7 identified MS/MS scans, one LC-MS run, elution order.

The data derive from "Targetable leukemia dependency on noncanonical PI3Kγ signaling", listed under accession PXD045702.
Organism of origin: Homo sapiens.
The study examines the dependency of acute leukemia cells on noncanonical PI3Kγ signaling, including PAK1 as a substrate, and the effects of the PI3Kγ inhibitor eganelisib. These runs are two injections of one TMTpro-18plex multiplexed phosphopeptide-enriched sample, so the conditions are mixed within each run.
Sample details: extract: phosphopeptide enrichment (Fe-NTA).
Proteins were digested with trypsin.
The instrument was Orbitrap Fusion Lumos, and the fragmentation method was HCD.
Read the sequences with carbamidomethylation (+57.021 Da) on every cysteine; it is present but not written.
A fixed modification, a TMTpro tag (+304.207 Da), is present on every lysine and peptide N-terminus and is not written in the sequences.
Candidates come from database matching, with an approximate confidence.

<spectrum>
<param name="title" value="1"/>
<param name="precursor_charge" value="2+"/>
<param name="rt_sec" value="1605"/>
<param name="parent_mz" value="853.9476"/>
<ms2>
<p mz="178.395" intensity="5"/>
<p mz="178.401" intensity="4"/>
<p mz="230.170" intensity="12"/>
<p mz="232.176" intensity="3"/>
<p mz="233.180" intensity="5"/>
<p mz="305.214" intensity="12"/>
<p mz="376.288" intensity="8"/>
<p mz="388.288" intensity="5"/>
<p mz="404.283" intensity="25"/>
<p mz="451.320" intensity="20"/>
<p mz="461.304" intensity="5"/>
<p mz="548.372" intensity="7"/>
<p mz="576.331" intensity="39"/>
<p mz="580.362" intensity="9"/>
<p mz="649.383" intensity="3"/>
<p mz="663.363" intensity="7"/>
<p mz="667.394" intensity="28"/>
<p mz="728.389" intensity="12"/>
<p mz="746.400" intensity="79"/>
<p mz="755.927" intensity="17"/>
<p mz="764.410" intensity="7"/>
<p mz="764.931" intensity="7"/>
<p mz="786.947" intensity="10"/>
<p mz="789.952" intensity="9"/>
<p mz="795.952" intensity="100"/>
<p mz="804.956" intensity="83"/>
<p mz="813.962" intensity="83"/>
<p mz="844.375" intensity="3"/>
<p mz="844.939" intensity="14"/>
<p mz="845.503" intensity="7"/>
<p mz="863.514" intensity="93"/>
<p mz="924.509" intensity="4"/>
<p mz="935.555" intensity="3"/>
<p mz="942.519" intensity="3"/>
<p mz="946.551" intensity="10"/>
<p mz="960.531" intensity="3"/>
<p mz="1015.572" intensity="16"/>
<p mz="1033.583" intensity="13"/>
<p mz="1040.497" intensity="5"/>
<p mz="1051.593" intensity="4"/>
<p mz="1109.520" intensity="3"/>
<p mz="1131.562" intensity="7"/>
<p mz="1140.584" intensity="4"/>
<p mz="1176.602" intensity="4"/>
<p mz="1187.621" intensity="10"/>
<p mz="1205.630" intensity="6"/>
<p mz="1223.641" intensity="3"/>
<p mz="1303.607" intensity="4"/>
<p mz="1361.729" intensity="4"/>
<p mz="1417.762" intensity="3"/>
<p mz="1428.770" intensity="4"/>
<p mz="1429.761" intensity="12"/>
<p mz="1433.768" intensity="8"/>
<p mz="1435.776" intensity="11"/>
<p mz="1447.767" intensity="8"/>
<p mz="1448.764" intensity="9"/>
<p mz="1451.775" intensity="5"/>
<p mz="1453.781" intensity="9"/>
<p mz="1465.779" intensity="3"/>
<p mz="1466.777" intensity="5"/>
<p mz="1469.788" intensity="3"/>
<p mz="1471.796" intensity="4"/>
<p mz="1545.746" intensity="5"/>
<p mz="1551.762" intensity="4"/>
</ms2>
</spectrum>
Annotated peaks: 451.320 [y1 +K], 580.362 [y2 +E], 667.394 [y3 +S], 863.514 [y5 +PV], 1131.562 [y7 +ST[+79.9663]], 1303.607 [y9 +GD], 404.283 [b1 +V], 461.304 [b2 +G], 576.331 [b3 +D], 663.363 [b4 +S], 844.375 [b5 +T[+79.9663]], 1040.497 [b7 +PV], 649.383 [y3-H2O], 845.503 [y5-H2O], 946.551 [y6-H3PO4], 1033.583 [y7-H3PO4], 1205.630 [y9-H3PO4], 746.400 [b5-H3PO4], 942.519 [b7-H3PO4], 1109.520 [b8-H2O], 376.288 [a1], 804.956 [precursor-H3PO4++], 844.939 [precursor-H2O++], 305.214 [cleaved tag]
First choice: VGDST[+79.9663]PVSEK
Est. probability: 99%
Lower-ranked matches: none close
PTMs: phosphorylation on T5
Source protein: Golgi reassembly-stacking protein 2 (GORASP2, Q9H8Y8)
Observed mass: 1705.881 Da
Order not shown by the fragments: P6-V7

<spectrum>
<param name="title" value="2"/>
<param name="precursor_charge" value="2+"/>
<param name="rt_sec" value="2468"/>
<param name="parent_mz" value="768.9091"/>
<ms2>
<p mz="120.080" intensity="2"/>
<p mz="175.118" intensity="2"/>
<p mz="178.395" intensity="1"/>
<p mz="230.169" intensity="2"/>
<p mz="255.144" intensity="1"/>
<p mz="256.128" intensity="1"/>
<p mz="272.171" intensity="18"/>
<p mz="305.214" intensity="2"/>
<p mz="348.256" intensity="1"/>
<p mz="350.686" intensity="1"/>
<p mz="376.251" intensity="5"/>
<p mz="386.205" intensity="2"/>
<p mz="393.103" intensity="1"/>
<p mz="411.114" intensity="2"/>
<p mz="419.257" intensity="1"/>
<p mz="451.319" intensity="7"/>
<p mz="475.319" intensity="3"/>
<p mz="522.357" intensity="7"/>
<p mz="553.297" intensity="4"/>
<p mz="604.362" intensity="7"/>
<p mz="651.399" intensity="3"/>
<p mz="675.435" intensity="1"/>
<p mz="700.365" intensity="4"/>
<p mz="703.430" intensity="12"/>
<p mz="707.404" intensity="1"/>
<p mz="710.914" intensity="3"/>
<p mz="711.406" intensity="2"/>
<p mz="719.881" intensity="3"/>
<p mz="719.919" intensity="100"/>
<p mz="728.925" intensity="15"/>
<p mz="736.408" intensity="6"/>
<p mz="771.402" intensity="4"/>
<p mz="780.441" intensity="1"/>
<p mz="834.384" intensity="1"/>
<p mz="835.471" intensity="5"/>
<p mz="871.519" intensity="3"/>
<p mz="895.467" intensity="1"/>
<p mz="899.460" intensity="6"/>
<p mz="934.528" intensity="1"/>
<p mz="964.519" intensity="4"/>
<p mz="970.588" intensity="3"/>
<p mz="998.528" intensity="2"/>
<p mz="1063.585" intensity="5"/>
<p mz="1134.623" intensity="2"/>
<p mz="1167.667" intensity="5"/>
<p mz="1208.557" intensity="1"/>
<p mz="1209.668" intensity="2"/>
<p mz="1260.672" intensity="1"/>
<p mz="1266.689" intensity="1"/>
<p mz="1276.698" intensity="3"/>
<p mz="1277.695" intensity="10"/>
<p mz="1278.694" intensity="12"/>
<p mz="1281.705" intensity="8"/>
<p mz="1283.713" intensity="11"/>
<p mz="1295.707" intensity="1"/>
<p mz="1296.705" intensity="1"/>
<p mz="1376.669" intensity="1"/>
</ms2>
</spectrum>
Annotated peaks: 175.118 [y1 +R], 272.171 [y2 +P], 834.384 [y7], 376.251 [b1 +A], 475.319 [b2 +V], 604.362 [b3 +E], 703.430 [b4 +V], 871.519 [b6 +PA], 970.588 [b7 +V], 255.144 [y2-NH3], 736.408 [y7-H3PO4], 835.471 [y8-H3PO4], 964.519 [y9-H3PO4], 1063.585 [y10-H3PO4], 1167.667 [b9-H3PO4], 348.256 [a1], 675.435 [a4], 719.919 [precursor-H3PO4++], 305.214 [cleaved tag]
First choice: AVEVPAVQS[+79.9663]PR
Est. probability: 99%
Lower-ranked matches: none close
PTMs: phosphorylation on S9
Source protein: Sororin (CDCA5, Q96FF9)
Observed mass: 1535.804 Da
Order not shown by the fragments: P5-A6, Q8-S9

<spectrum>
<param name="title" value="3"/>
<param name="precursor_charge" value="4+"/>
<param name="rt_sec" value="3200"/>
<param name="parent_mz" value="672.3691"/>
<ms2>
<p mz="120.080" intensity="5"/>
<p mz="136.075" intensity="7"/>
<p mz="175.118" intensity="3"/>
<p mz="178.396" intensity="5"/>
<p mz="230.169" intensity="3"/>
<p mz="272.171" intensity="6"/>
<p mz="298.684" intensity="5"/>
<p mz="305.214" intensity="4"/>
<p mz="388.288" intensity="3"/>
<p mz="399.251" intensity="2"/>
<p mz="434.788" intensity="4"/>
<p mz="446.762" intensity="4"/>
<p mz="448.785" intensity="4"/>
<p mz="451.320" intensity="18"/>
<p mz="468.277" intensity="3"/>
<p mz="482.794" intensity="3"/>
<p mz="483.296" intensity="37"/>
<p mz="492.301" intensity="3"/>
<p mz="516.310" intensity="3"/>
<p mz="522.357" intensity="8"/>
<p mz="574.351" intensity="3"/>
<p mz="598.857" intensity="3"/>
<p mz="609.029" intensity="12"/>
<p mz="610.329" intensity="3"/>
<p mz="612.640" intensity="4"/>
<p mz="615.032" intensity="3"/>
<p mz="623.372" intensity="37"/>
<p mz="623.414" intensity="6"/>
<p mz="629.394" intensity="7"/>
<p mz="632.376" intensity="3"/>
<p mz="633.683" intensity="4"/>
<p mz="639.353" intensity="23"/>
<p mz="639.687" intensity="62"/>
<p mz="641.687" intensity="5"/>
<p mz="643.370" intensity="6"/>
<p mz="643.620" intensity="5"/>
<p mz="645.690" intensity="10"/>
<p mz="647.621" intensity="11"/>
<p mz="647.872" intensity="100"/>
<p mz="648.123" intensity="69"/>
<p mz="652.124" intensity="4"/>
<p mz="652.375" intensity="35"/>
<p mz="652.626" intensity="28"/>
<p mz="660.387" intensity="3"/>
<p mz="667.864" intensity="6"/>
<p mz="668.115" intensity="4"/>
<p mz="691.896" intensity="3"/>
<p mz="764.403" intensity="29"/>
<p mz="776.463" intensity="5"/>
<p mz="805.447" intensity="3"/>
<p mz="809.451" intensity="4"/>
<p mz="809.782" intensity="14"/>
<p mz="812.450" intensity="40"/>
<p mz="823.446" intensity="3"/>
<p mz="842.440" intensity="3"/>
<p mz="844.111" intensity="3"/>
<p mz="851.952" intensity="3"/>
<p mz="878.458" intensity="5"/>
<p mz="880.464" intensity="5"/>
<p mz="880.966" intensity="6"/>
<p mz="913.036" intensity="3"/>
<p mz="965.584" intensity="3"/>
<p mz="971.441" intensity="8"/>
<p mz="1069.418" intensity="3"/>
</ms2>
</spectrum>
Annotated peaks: 175.118 [y1 +R], 272.171 [y2 +P], 610.329 [y6], 764.403 [y8 +PG], 598.857 [y9++ +K], 691.896 [y10++ +W], 812.450 [y13++ +PGS], 399.251 [b5++], 448.785 [b6++ +V], 641.687 [b12+++], 965.584 [b7-H3PO4], 483.296 [b7-H3PO4++], 913.036 [b12-H3PO4++], 647.872 [precursor-H3PO4++++], 667.864 [precursor-H2O++++], 668.115 [precursor-NH3++++], 305.214 [cleaved tag], 648.123 [precursor-H3PO4++++ isotope]
First choice: RPAPAVS[+79.9663]PGSWKPGPPGSPR
Est. probability: 98%
Lower-ranked matches: none close
PTMs: phosphorylation on S7
Source protein: Chromosome alignment-maintaining phosphoprotein 1 (CHAMP1, Q96JM3)
Observed mass: 2685.447 Da
Order not shown by the fragments: R1-A5, P8-S10, P13-G14, P15-S18

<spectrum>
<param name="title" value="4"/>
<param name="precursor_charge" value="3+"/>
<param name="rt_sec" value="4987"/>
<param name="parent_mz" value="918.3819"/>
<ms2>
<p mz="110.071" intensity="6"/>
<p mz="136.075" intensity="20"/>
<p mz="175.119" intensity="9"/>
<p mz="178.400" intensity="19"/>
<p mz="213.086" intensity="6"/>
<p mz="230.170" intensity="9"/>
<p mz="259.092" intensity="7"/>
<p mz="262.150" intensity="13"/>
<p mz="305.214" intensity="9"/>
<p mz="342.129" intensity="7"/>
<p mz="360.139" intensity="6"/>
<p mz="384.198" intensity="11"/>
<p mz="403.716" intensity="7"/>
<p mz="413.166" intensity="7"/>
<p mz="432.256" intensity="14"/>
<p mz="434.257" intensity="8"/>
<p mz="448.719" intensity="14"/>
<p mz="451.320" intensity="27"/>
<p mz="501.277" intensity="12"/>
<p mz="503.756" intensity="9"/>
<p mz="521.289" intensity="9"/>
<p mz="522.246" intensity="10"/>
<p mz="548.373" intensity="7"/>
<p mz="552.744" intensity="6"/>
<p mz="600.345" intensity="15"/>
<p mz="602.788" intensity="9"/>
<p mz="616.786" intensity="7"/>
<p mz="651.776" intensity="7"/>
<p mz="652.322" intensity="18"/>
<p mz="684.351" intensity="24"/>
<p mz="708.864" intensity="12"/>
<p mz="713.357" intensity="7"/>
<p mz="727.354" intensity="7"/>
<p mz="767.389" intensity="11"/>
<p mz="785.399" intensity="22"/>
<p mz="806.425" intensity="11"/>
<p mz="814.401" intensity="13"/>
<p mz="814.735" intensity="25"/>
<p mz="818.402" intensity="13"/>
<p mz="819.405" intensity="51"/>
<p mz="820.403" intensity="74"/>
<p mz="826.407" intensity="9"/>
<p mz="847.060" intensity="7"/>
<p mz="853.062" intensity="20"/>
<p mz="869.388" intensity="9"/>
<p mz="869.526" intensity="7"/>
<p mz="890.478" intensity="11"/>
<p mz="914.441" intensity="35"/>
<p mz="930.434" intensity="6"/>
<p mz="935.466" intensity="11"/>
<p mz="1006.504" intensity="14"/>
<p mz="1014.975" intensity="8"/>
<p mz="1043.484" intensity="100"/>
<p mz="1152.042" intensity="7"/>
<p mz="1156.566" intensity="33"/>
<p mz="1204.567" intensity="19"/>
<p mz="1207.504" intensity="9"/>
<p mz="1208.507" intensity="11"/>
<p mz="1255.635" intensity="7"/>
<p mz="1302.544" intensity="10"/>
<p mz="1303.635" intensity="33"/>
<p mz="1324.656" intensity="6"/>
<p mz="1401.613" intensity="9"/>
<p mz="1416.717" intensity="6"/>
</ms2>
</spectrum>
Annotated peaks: 175.119 [y1 +R], 262.150 [y2 +S], 432.256 [y4 +GI], 434.257 [b1 +E], 521.289 [b2 +S], 684.351 [b3 +Y], 785.399 [b4 +T], 914.441 [b5 +E], 1043.484 [b6 +E], 1156.566 [b7 +I], 1255.635 [b8 +V], 501.277 [y5-H3PO4], 600.345 [y6-H3PO4], 552.744 [y10-H3PO4++], 767.389 [b4-H2O], 1324.656 [b9-H3PO4], 342.129 [int(TEE-H2O)], 360.139 [int(TEE)], 110.071 [imm. H], 136.075 [imm. Y], 305.214 [cleaved tag]
First choice: ESYTEEIVS[+79.9663]EAES[+79.9663]HVS[+79.9663]GISR
Est. probability: 95%
Lower-ranked matches: none close
PTMs: phosphorylation on S9, phosphorylation on S13 and phosphorylation on S16
Source protein: Deoxynucleotidyltransferase terminal-interacting protein 2 (DNTTIP2, Q5QJE6)
Observed mass: 2752.124 Da
Order not shown by the fragments: S9-S16, G17-I18

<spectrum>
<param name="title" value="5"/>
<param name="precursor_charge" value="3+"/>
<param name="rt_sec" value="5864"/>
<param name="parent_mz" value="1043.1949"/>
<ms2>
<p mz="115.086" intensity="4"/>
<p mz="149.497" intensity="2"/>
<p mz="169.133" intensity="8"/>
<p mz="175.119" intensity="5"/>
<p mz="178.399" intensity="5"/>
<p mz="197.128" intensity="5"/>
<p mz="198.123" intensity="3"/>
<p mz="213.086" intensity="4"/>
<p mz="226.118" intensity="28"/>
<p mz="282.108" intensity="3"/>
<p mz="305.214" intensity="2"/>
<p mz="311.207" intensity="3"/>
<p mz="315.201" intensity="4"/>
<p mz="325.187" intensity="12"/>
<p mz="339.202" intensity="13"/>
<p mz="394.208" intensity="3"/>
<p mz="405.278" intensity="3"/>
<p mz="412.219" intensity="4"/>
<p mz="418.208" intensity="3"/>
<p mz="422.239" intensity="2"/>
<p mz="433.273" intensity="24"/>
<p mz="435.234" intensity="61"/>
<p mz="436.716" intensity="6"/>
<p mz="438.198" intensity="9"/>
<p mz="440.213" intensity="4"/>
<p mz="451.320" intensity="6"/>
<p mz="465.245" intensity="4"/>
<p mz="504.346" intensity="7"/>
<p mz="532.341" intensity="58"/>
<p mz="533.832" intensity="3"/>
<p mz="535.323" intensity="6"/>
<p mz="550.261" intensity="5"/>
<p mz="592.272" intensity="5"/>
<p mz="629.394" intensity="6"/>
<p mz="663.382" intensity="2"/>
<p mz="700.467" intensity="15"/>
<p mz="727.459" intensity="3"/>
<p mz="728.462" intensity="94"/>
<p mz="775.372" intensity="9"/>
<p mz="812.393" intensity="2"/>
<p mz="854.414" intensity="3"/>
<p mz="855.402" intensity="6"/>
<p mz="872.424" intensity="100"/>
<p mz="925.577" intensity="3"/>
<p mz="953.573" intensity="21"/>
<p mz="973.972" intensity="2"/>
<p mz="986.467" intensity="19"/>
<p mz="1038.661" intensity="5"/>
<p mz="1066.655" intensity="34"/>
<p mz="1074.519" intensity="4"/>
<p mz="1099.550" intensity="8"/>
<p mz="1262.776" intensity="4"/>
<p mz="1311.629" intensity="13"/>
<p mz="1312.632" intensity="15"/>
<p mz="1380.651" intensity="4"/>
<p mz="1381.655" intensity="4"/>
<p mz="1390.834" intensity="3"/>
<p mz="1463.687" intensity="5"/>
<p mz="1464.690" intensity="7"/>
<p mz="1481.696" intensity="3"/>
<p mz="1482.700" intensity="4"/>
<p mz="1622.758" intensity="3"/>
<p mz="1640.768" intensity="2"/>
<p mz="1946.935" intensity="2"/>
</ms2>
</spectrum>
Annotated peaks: 175.119 [y1 +R], 435.234 [y3 +PY], 550.261 [y4 +D], 775.372 [y6 +PQ], 872.424 [y7 +P], 436.716 [y7++], 986.467 [y8 +N], 1099.550 [y9 +L], 1311.629 [y11 +PD], 433.273 [b1 +Q], 532.341 [b2 +V], 629.394 [b3 +P], 728.462 [b4 +V], 953.573 [b6 +PQ], 1066.655 [b7 +L], 1262.776 [b9 +PV], 1390.834 [b10 +Q], 418.208 [y3-NH3], 854.414 [y7-H2O], 855.402 [y7-NH3], 1380.651 [y12-H3PO4], 1481.696 [y13-H3PO4], 405.278 [a1], 504.346 [a2], 700.467 [a4], 925.577 [a6], 1038.661 [a7], 169.133 [int(VP-CO)], 197.128 [int(VP)], 198.123 [int(PQ-CO)], 213.086 [int(PD)], 226.118 [int(PQ)], 325.187 [int(VPQ)], 339.202 [int(PQL)], 412.219 [int(PVQS)], 422.239 [int(PVPQ)], 438.198 [int(PPQD)], 440.213 [int(PDLN)], 535.323 [int(PVPQL)], 663.382 [int(PQLPVQ)], 305.214 [cleaved tag], 1312.632 [y11 isotope], 1381.655 [y12-H3PO4 isotope], 1482.700 [y13-H3PO4 isotope]
First choice: QVPVPQLPVQSATS[+79.9663]PDLNPPQDPYR
Est. probability: 85%
Lower-ranked matches: QVPVPQLPVQS[+79.9663]ATSPDLNPPQDPYR 5%
PTMs: phosphorylation on S14
Source protein: Transcription factor 4 (TCF4, P15884)
Observed mass: 3126.563 Da
Order not shown by the fragments: P5-Q6, P8-V9, S11-S14, P15-D16, P20-Q21, P23-Y24

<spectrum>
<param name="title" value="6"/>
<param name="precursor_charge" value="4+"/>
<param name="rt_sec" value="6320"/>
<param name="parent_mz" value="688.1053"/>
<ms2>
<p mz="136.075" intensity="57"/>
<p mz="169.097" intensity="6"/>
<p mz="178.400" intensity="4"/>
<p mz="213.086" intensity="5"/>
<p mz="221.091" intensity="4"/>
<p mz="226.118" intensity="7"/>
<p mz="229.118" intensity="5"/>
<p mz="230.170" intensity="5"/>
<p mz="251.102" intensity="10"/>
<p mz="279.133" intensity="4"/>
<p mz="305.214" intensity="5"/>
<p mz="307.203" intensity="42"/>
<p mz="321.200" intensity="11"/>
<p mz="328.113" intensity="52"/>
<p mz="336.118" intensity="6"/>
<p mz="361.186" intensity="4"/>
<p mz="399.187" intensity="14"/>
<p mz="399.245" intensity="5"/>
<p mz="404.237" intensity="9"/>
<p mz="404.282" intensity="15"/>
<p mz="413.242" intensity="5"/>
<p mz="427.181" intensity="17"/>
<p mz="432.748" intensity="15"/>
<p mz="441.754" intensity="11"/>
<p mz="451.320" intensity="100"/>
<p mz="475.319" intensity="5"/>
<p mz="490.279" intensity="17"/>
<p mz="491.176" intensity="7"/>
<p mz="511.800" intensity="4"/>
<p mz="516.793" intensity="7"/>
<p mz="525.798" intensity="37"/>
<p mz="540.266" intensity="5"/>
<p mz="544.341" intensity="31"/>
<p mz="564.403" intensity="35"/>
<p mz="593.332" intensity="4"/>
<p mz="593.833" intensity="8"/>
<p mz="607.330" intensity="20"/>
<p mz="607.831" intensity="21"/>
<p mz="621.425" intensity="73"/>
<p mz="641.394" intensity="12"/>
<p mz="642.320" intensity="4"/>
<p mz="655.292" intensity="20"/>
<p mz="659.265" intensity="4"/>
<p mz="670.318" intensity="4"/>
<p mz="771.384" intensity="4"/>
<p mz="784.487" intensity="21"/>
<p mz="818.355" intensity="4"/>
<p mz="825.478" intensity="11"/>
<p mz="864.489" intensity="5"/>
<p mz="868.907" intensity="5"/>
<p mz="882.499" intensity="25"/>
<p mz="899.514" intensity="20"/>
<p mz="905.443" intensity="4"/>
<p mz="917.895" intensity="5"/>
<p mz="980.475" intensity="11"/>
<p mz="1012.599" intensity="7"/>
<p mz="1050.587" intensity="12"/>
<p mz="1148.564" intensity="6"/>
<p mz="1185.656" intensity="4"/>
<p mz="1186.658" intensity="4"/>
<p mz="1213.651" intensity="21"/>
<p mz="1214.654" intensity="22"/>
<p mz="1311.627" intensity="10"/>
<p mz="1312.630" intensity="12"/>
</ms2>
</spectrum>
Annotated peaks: 451.320 [y1 +K], 564.403 [y2 +L], 621.425 [y3 +G], 784.487 [y4 +Y], 899.514 [y5 +D], 1012.599 [y6 +L], 404.282 [b1 +V], 475.319 [b2 +A], 642.320 [b3 +S[+79.9663]], 980.475 [b7], 1148.564 [b9 +PA], 1311.627 [b10 +Y], 544.341 [b3-H3PO4], 641.394 [b4-H3PO4], 825.478 [b6-H3PO4], 905.443 [b6-H2O], 882.499 [b7-H3PO4], 1050.587 [b9-H3PO4], 1213.651 [b10-H3PO4], 169.097 [int(PA)], 213.086 [int(PD)], 221.091 [int(YG)], 226.118 [int(GPA)], 229.118 [int(LD)], 328.113 [int(PDD)], 336.118 [int(DYG)], 427.181 [int(PDDV)], 491.176 [int(YPDD)], 540.266 [int(PDDVL)], 655.292 [int(PDDVLD)], 659.265 [int(PAYPDD)], 136.075 [imm. Y], 305.214 [cleaved tag], 1214.654 [b10-H3PO4 isotope], 1312.630 [b10 isotope]
First choice: VAS[+79.9663]PPSGPAYPDDVLDYGLK
Est. probability: 99%
Lower-ranked matches: none close
PTMs: phosphorylation on S3
Source protein: Nuclear factor of activated T-cells, cytoplasmic 2 (NFATC2, Q13469)
Observed mass: 2748.392 Da
Order not shown by the fragments: P4-G7, P8-A9, P11-V14

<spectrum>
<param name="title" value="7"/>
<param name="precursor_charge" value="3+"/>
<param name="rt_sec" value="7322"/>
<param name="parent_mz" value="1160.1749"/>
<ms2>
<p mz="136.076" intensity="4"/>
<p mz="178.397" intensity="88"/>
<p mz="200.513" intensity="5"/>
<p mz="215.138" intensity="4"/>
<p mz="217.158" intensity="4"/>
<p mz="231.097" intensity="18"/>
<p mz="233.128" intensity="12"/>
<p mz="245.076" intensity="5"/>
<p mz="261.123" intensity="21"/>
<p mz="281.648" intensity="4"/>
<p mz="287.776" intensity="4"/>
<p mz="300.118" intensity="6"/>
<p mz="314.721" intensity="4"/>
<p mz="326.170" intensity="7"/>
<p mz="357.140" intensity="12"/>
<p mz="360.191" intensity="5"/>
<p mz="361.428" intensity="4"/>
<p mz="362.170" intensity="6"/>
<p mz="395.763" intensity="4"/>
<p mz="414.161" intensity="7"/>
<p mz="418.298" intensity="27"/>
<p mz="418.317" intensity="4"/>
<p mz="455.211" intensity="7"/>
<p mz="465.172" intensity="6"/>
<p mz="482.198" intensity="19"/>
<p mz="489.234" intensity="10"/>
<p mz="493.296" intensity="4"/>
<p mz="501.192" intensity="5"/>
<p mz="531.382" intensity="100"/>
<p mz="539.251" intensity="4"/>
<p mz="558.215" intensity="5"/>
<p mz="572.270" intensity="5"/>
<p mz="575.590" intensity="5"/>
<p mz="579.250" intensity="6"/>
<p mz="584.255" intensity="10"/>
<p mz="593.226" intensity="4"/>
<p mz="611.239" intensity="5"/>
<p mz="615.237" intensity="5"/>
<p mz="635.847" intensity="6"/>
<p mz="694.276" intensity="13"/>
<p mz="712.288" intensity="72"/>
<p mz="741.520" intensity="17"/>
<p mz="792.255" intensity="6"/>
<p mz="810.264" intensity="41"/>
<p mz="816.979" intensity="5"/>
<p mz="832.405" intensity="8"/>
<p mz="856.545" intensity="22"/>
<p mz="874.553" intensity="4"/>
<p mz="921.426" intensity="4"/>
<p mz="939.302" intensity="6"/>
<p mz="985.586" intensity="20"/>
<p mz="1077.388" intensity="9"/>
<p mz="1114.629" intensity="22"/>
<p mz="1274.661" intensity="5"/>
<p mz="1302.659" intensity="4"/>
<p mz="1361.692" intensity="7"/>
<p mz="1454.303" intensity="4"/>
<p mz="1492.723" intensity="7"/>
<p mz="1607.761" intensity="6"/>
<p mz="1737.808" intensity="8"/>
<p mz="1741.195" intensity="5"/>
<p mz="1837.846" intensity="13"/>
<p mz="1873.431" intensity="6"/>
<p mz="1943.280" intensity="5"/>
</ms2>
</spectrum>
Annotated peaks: 231.097 [y2 +PD], 810.264 [y9], 939.302 [y10 +E], 418.298 [b1 +L], 531.382 [b2 +I], 741.520 [b4 +PL], 856.545 [b5 +D], 985.586 [b6 +E], 1114.629 [b7 +E], 1274.661 [b8 +C], 1361.692 [b9 +S], 1492.723 [b10 +M], 1607.761 [b11 +D], 1837.846 [b13 +ET], 300.118 [y3-H3PO4], 357.140 [y4-H3PO4], 414.161 [y5-H3PO4], 501.192 [y6-H3PO4], 558.215 [y7-H3PO4], 615.237 [y8-H3PO4], 712.288 [y9-H3PO4], 792.255 [y9-H2O], 215.138 [int(TL)], 233.128 [int(PY-CO)], 245.076 [int(DE)], 261.123 [int(PY)], 326.170 [int(PLD)], 360.191 [int(PYV)], 362.170 [int(TPY)], 455.211 [int(PLDE)], 489.234 [int(PYVE)], 584.255 [int(PLDEE)], 136.076 [imm. Y]
First choice: LIPLDEECSMDETPYVETLEPGGSGGS[+79.9663]PD
Est. probability: 98%
Lower-ranked matches: none close
PTMs: phosphorylation on S27
Source protein: Serine/threonine-protein phosphatase 1 regulatory subunit 10 (PPP1R10, Q96QC0)
Observed mass: 3477.503 Da
Order not shown by the fragments: P3-L4, E12-T13, P14-L19, P21-S27, P28-D29